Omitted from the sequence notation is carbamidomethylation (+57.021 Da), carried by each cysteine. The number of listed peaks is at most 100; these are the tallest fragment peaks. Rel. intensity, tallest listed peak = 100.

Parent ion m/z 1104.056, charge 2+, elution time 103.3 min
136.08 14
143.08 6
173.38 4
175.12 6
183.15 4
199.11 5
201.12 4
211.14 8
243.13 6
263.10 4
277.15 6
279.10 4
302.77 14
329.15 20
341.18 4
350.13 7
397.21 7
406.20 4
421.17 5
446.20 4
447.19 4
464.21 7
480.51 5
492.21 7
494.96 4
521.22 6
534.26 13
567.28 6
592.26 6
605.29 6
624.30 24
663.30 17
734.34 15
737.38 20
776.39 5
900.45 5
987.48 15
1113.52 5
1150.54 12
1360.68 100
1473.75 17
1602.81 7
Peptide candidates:
1) AAADYLEIPLYSYLGGFN[Deamidated]TK	moderate
Neutral mass: 2206.097 Da
Assignments: [(1360.68, "y12"), (624.30, "y6"), (329.15, "b4"), (737.38, "y7"), (1473.75, "y13"), (734.34, "b7"), (987.48, "y9"), (136.08, "imm(Y)"), (1150.54, "y10"), (211.14, "IP internal"), (492.21, "b5"), (464.21, "a5"), (1602.81, "y14"), (350.13, "ADY internal"), (277.15, "YL internal"), (243.13, "LE internal"), (143.08, "b2"), (605.29, "b6"), (567.28, "y5"), (521.22, "DYLE internal"), (900.45, "y8"), (421.17, "AADY internal"), (279.10, "DY internal"), (406.20, "YLE internal"), (183.15, "IP-CO internal"), (263.10, "FN[Deamidated] internal")]

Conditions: Proteins were cut into peptides with trypsin. Tandem mass spectra were obtained on Q Exactive.